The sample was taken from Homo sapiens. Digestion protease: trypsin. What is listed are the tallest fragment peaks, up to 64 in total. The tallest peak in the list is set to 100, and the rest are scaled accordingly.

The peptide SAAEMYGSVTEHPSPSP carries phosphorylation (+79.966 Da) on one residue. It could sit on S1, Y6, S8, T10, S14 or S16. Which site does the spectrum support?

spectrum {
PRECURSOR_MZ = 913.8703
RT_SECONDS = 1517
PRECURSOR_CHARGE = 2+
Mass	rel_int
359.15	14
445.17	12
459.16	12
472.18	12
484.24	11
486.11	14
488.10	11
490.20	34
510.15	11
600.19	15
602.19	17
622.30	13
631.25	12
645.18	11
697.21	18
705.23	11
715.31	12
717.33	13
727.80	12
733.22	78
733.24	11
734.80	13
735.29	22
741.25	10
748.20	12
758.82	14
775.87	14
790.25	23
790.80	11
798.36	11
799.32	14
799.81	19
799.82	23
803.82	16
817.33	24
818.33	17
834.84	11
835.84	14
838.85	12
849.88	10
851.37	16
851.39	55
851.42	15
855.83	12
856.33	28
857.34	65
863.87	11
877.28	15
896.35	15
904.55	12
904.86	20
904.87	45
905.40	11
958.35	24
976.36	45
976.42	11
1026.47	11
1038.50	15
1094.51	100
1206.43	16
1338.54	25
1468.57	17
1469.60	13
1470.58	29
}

A fit to b6 at 733.22, b7 at 790.25 and y11 at 1094.51 is obtained with Y6 and not with S8. The fragment evidence, b6 at 733.22, y8 at 851.39 and y11 at 1094.51, agrees with Y6 but not with T10. Modification at Y6 explains b4 at 359.15, b5 at 490.20 and y13 at 1468.57; modification at S1 does not. Y6 is the modified position, so the peptide reads SAAEMY(ph)GSVTEHPSPSP.

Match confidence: firm, 99%
Fragment ions:
ion	m/z
b4	359.15
b5-H2O	472.18
y5	484.24
b5	490.20
a6	705.23
b6	733.22
y13(2+)	734.80
b7	790.25
y14(2+)	799.32
y14(2+) isotope	799.82
b15-H2O(2+)	803.82
y15(2+)	834.84
y8	851.39
b16(2+)	856.33
b8	877.28
precursor-H2O(2+)	904.87
b9-H2O	958.35
b9	976.36
y11	1094.51
b11	1206.43
y13	1468.57